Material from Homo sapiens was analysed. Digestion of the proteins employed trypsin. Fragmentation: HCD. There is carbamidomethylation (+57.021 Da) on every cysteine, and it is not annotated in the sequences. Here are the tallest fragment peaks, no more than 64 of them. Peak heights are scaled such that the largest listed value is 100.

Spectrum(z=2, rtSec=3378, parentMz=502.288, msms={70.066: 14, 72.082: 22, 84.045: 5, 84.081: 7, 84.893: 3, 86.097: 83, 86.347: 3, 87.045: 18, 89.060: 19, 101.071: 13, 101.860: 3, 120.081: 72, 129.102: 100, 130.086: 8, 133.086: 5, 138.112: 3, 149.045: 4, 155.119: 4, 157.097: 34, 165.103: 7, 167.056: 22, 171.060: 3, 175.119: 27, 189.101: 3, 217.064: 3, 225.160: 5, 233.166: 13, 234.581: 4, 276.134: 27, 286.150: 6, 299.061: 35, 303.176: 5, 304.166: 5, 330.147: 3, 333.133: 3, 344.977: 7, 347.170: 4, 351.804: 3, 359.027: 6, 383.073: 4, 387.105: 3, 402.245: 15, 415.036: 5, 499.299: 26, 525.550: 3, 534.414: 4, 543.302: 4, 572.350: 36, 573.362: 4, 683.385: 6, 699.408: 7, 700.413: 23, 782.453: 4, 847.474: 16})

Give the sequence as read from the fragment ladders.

Neutral precursor mass: 1002.561 Da, from m/z 502.288 at charge 2+.

y series, C-terminal end first, starting from the mass of water plus a proton (19.018):
y1 175.119: +156.101 = R
y2 303.176: +128.057 = Q
y3 402.245: +99.069 = V
y5 572.350: +170.105 = a gap consistent with A + V, or G + L/I
y6 700.413: +128.063 = Q
y7 847.474: +147.061 = F
MH+ - last y ion: 156.09 = a gap consistent with R, or G + V

With a proton (1.007) as the starting point, the b ladder from the N-terminus reads:
b(n) 157.097: +156.090 = a gap consistent with R, or G + V
b(n) 304.166: +147.069 = F

That gives [156.090 Da]FQ[170.105 Da]VQR; these steps do not settle the rest.

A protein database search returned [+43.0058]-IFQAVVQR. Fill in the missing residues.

156.090 = [+43.0058]-I (calculated 156.090)
170.105 = AV (calculated 170.106)
Calculated mass 1002.561 Da; observed 1002.561 Da.

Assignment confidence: 99%
Explained peaks: {"72.082": "imm. V", "84.045": "imm. Q-NH3", "86.097": "imm. L/I", "101.071": "imm. Q", "120.081": "imm. F", "129.102": "a1", "157.097": "b1", "175.119": "y1", "276.134": "internal-FQ", "286.150": "b2-H2O", "303.176": "y2", "304.166": "b2", "347.170": "internal-FQA", "402.245": "y3", "572.350": "y5", "683.385": "b6-H2O", "700.413": "y6", "847.474": "y7"}